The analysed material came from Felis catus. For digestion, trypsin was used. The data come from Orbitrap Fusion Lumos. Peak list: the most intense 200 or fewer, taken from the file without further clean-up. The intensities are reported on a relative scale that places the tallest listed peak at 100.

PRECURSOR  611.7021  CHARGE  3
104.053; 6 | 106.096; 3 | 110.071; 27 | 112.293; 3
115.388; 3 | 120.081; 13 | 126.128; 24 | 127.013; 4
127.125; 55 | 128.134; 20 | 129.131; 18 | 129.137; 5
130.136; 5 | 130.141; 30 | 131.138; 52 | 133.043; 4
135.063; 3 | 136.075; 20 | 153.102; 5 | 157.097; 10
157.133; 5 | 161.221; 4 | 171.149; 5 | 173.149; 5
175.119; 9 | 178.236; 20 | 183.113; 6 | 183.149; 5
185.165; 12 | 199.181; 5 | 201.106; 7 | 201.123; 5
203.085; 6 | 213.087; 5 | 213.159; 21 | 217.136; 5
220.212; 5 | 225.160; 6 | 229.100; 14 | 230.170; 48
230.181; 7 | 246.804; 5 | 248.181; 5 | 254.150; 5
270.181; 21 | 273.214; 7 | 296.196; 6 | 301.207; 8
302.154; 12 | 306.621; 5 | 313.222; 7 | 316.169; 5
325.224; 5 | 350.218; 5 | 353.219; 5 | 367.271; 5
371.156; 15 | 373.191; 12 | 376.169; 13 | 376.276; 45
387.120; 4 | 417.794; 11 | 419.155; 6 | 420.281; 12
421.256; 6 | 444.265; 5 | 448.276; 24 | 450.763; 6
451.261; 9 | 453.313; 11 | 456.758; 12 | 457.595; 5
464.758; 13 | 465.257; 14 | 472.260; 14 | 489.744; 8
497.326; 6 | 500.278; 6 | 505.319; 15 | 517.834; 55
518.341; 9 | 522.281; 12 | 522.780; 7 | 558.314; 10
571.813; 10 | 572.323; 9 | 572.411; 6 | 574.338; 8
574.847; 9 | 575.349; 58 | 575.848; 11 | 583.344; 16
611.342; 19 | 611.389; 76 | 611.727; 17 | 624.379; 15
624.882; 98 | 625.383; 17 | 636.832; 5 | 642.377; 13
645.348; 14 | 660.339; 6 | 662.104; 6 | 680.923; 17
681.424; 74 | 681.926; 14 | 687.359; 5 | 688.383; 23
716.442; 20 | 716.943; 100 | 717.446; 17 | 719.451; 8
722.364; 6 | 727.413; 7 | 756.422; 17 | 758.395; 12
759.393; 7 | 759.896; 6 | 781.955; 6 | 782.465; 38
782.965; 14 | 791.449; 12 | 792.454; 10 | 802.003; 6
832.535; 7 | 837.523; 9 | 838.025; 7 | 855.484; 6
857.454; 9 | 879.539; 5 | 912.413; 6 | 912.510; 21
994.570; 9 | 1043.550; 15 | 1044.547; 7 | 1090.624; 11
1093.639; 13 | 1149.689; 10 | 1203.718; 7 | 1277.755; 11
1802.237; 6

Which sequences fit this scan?
1. VGLMAIVDEATK[+229.1629]K[+229.1629] (99%)

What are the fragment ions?
ion	m/z
imm. M	104.053
reporter ion	126.128
reporter ion	127.125
reporter ion	128.134
reporter ion	129.131
reporter ion	129.137
reporter ion	130.136
reporter ion	130.141
reporter ion	131.138
b2	157.097
intact tag	230.170
b3	270.181
int. GLM	302.154
int. LMA	316.169
y2(2+)	367.271
int. GLMA	373.191
y1	376.276
y3(2+)	417.794
a5	444.265
y4(2+)	453.313
b5	472.260
y5(2+)	517.834
y5(2+) M+1	518.341
y6(2+)	575.349
y6(2+) M+1	575.848
y7(2+)	624.882
y7(2+) M+1	625.383
y8(2+)	681.424
y8(2+) M+1	681.926
y9(2+)	716.943
y9(2+) M+1	717.446
y10(2+)	782.465
y10(2+) M+1	782.965
y6	1149.689

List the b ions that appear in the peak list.
b2, b3 and b5.